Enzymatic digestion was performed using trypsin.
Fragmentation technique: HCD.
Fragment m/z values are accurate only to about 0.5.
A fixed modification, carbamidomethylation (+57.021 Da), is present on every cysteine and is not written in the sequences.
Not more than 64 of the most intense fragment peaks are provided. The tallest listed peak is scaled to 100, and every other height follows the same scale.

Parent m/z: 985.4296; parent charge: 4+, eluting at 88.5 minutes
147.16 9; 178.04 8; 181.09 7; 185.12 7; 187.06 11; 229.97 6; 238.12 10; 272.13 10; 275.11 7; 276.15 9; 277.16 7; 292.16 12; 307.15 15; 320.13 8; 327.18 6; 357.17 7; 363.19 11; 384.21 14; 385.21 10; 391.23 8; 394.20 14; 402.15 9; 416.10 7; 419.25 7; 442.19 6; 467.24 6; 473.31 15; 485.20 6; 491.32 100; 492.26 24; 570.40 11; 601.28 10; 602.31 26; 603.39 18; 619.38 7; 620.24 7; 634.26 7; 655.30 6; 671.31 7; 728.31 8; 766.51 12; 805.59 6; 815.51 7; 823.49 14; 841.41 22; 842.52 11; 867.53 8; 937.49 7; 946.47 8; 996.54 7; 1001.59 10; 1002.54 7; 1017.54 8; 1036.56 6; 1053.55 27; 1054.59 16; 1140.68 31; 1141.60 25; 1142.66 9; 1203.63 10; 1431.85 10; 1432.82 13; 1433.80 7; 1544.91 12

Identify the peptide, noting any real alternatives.
ADPSAQTGICMAVEGDNCVFDGVIYQSGETFQPSCK [99%]

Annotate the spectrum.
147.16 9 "y1"; 178.04 8 "?"; 181.09 7 "?"; 185.12 7 "?"; 187.06 11 "b2"; 229.97 6 "?"; 238.12 10 "?"; 272.13 10 "?"; 275.11 7 "?"; 276.15 9 "?"; 277.16 7 "?"; 292.16 12 "?"; 307.15 15 "y2"; 320.13 8 "?"; 327.18 6 "?"; 357.17 7 "?"; 363.19 11 "?"; 384.21 14 "?"; 385.21 10 "?"; 391.23 8 "?"; 394.20 14 "y3"; 402.15 9 "?"; 416.10 7 "?"; 419.25 7 "?"; 442.19 6 "b5"; 467.24 6 "?"; 473.31 15 "y4-H2O"; 485.20 6 "?"; 491.32 100 "y4"; 492.26 24 "y4 isotope"; 570.40 11 "b6"; 601.28 10 "y5-H2O"; 602.31 26 "y5-NH3 or b12²⁺"; 603.39 18 "?"; 619.38 7 "y5"; 620.24 7 "?"; 634.26 7 "?"; 655.30 6 "?"; 671.31 7 "b7"; 728.31 8 "b8"; 766.51 12 "y6"; 805.59 6 "?"; 815.51 7 "?"; 823.49 14 "b9-H2O"; 841.41 22 "b9"; 842.52 11 "b9 isotope"; 867.53 8 "y7"; 937.49 7 "?"; 946.47 8 "?"; 996.54 7 "y8"; 1001.59 10 "b10"; 1002.54 7 "b10 isotope"; 1017.54 8 "?"; 1036.56 6 "y9-NH3"; 1053.55 27 "y9"; 1054.59 16 "y9 isotope"; 1140.68 31 "y10"; 1141.60 25 "y10 isotope"; 1142.66 9 "?"; 1203.63 10 "b12"; 1431.85 10 "y12 or b14"; 1432.82 13 "?"; 1433.80 7 "?"; 1544.91 12 "y13"

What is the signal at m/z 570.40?
At m/z 570.40 the ion is b6, which denotes the first 6 residues (ADPSAQ), charge 1+.

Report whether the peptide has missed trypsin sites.
Zero missed sites.

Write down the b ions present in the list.
b2, b5, b6, b7, b8, b9, b10 and b12.

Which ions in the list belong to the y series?
y1, y2, y3, y4, y5, y6, y7, y8, y9, y10 and y13.